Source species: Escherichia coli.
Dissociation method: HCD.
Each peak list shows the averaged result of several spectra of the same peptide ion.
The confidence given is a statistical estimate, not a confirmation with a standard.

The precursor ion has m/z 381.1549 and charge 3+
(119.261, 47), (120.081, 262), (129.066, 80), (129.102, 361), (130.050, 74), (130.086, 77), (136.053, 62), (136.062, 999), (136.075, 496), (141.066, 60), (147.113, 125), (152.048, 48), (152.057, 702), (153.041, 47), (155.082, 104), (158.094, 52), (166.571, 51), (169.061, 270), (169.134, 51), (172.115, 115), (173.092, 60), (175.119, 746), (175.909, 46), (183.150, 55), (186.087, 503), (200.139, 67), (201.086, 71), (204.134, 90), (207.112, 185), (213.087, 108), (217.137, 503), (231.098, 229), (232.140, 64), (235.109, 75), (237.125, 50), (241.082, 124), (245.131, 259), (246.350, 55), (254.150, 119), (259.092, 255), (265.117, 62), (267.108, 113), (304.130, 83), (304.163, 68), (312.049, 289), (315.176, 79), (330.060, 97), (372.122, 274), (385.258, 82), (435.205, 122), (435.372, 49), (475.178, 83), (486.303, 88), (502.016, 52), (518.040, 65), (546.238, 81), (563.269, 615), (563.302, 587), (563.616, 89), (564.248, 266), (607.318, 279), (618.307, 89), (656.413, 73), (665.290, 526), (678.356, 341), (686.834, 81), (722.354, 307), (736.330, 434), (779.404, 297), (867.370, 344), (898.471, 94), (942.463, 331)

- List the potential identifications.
  1. EEM[Oxidation]ATEMER (confidence 99%)

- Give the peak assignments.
    175.119 y1
  304.163 y2
  435.205 y3
  564.248 y4
  665.290 y5
  736.330 y6
  259.092 b2
  158.094 y1-NH3
  546.238 y4-H2O
  241.082 b2-H2O
  231.098 a2